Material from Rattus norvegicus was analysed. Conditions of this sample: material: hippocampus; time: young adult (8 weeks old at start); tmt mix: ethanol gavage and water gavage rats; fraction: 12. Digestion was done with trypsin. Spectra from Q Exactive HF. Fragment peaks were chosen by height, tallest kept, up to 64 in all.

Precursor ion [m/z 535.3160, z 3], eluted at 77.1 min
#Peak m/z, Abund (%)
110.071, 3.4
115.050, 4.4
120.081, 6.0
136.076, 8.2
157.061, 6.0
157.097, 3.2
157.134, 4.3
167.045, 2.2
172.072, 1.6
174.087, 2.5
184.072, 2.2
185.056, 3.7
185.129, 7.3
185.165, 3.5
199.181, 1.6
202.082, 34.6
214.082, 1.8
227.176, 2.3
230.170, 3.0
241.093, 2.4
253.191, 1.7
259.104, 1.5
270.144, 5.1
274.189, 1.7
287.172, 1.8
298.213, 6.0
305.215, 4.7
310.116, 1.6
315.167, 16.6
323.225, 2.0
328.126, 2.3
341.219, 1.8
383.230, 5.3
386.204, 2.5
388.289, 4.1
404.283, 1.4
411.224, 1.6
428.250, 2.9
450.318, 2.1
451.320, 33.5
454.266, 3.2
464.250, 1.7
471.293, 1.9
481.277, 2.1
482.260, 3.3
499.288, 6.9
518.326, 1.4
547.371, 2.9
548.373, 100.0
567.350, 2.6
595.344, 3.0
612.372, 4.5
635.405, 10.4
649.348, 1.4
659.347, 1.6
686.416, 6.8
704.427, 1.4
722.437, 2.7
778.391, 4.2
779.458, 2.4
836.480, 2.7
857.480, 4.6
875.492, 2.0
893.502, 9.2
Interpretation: SNLLALVGGGSSPK[TMTpro]
Estimated confidence: confident
Modifications: a TMTpro tag on K14
Calculated mass: 1602.9266 Da
Error: -0.2 ppm
Explained intensity: 75%
Cleavages seen: 12 of 13
Species: Rattus norvegicus
Observed mass: 1602.926 Da
Peak identities: 548.373 -> y2; 202.082 -> b2; 451.320 -> y1; 315.167 -> b3; 635.405 -> y3; 893.502 -> y7; 185.129 -> internal LA; 499.288 -> b5; 298.213 -> internal LLA; 305.215 -> intact tag; 612.372 -> b6; 115.050 -> internal GG; 157.134 -> internal LA-CO; 185.056 -> b2-NH3; 482.260 -> b5-NH3; 157.097 -> internal VG; 595.344 -> b6-NH3; 428.250 -> b4; 836.480 -> y6; 722.437 -> y4; 174.087 -> a2; 779.458 -> y5; 227.176 -> internal LL; 184.072 -> b2-H2O; 481.277 -> b5-H2O; 875.492 -> y7-H2O; 471.293 -> a5; 341.219 -> internal NLL; 287.172 -> a3; 411.224 -> b4-NH3; 199.181 -> internal LL-CO; 172.072 -> internal GGG; 259.104 -> internal GGGS; 704.427 -> y4-H2O